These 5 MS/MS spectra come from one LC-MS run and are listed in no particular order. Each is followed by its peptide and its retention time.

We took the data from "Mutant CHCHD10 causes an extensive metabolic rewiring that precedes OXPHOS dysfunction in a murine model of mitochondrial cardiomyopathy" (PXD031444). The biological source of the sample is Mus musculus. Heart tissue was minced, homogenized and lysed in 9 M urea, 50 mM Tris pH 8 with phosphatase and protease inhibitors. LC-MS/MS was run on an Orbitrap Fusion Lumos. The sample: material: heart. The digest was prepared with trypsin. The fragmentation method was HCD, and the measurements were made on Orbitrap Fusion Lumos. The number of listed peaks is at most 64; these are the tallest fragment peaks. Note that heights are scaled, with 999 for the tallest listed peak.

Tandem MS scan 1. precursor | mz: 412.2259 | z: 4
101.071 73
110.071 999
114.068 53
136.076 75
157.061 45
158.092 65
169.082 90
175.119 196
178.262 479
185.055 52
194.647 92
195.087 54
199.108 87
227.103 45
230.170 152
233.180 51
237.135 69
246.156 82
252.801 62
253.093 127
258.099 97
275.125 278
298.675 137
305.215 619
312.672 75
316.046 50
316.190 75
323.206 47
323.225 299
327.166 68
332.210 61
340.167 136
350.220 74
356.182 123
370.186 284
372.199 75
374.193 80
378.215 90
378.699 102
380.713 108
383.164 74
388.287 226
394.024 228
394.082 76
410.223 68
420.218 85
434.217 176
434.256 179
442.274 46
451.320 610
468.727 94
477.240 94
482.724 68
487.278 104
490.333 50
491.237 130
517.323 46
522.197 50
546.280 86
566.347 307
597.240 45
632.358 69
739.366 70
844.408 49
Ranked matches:
1. HHVLHDQNVDK(+304.21) (prob. 99%)
What each peak is: 101.071 = immonium Q; 110.071 = immonium H; 275.125 = b2; 305.215 = tag ion; 312.672 = b5 2+; 350.220 = HVL internal; 356.182 = b3-H2O; 370.186 = b6 2+; 374.193 = b3; 434.217 = b7 2+; 451.320 = y1; 482.724 = b8-NH3 2+; 487.278 = b4; 491.237 = b8 2+; 566.347 = y2; 739.366 = b6
Recorded at 9.7 min

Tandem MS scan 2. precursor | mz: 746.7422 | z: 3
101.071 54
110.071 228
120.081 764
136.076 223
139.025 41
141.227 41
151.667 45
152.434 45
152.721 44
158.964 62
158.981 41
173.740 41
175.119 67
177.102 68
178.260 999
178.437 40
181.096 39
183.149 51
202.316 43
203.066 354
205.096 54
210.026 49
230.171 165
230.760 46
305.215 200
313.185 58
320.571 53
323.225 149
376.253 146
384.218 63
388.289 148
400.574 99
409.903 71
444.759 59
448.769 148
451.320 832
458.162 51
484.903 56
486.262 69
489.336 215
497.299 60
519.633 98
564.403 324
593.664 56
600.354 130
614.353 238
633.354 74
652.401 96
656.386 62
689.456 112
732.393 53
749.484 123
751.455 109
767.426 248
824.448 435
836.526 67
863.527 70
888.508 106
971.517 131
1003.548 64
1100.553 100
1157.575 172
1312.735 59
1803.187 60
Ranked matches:
1. (+304.21)-AIYDGFEGFANGQIK(+304.21) (prob. 99%)
What each peak is: 101.071 = immonium Q; 120.081 = immonium F; 136.076 = immonium Y; 177.102 = GF-CO internal; 205.096 = GF internal; 305.215 = tag ion; 376.253 = b1; 451.320 = y1; 489.336 = b2; 564.403 = y2; 652.401 = b3; 749.484 = y4; 767.426 = b4; 824.448 = b5; 863.527 = y5; 971.517 = b6; 1100.553 = b7; 1157.575 = b8
Recorded at 84.1 min

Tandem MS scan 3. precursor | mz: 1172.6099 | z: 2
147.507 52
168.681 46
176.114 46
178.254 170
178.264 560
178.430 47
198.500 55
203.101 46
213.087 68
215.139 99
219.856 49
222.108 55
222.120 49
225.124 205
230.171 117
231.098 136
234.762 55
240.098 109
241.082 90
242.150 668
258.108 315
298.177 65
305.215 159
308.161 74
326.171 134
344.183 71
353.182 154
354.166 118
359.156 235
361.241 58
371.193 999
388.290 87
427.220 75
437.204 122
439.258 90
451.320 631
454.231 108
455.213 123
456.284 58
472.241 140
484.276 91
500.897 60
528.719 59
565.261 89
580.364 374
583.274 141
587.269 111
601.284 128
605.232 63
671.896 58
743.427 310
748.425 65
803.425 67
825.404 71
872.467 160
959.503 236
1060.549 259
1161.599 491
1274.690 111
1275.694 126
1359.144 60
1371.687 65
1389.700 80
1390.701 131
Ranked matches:
1. IQEITEQLDITTSEYEK(+304.21) (prob. 99%)
What each peak is: 203.101 = TT internal; 213.087 = TE-H2O internal; 215.139 = IT internal; 225.124 = b2-NH3; 231.098 = TE internal; 240.098 = QE-H2O internal; 242.150 = b2; 258.108 = QE internal; 305.215 = tag ion; 326.171 = EIT-H2O internal; 344.183 = EIT internal; 353.182 = b3-H2O; 354.166 = b3-NH3; 359.156 = TEQ internal; 371.193 = b3; 451.320 = y1; 456.284 = a4; 472.241 = QEIT internal; 484.276 = b4; 580.364 = y2; 743.427 = y3; 825.404 = b7-NH3; 872.467 = y4; 959.503 = y5; 1060.549 = y6; 1161.599 = y7; 1274.690 = y8; 1275.694 = y8 13C; 1371.687 = y9-H2O; 1389.700 = y9; 1390.701 = y9 13C
Recorded at 65.5 min

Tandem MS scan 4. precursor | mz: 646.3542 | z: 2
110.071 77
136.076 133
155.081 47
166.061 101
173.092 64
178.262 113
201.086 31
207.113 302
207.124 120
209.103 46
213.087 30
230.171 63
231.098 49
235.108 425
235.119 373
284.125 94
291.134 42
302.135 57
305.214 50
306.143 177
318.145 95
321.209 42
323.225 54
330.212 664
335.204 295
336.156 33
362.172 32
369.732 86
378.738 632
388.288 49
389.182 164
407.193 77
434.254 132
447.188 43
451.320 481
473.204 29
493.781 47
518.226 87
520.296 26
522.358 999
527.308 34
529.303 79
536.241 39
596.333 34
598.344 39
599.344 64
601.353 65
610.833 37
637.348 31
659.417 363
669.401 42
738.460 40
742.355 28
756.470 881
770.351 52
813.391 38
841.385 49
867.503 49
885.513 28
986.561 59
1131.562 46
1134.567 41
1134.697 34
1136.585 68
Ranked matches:
1. AYATEPHAK(+304.21) (prob. 99%)
What each peak is: 110.071 = immonium H; 136.076 = immonium Y; 155.081 = AT-H2O internal; 173.092 = AT internal; 207.113 = a2; 207.124 = PH-CO internal; 209.103 = HA internal; 213.087 = TE-H2O internal; 231.098 = TE internal; 235.108 = b2; 235.119 = PH internal; 284.125 = ATE-H2O internal; 302.135 = ATE internal; 305.214 = tag ion; 306.143 = b3; 318.145 = YAT-H2O internal; 336.156 = YAT internal; 378.738 = y4 2+; 389.182 = b4-H2O; 407.193 = b4; 434.254 = y5-H2O 2+; 451.320 = y1; 493.781 = y6 2+; 518.226 = b5-H2O; 520.296 = y7-H2O 2+; 522.358 = y2; 529.303 = y7 2+; 610.833 = y8 2+; 637.348 = prec-H2O 2+; 659.417 = y3; 738.460 = y4-H2O; 742.355 = a7; 756.470 = y4; 770.351 = b7; 813.391 = a8; 841.385 = b8; 867.503 = y5-H2O; 885.513 = y5; 986.561 = y6
Recorded at 11.8 min

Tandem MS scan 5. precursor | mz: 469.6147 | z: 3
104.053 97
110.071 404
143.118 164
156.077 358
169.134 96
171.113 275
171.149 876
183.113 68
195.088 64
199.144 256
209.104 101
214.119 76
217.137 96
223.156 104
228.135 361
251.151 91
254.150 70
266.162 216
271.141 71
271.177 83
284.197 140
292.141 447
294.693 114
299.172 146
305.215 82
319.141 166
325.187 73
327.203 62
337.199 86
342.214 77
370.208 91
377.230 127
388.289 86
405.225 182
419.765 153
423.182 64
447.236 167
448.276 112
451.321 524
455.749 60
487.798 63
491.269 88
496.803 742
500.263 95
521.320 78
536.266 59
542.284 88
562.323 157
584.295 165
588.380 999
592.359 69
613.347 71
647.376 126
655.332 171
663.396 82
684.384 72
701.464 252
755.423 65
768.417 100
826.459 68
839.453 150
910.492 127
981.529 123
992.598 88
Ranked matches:
1. IGIMPGHIHK(+304.21) (prob. 99%)
What each peak is: 104.053 = immonium M; 110.071 = immonium H; 143.118 = a2; 171.113 = b2; 284.197 = b3; 292.141 = PGH internal; 294.693 = y2 2+; 305.215 = tag ion; 405.225 = PGHI internal; 419.765 = y4 2+; 423.182 = MPGH internal; 448.276 = y5 2+; 451.321 = y1; 496.803 = y6 2+; 542.284 = PGHIH internal; 562.323 = y7 2+; 588.380 = y2; 647.376 = y9 2+; 701.464 = y3; 992.598 = y6
Recorded at 32.0 min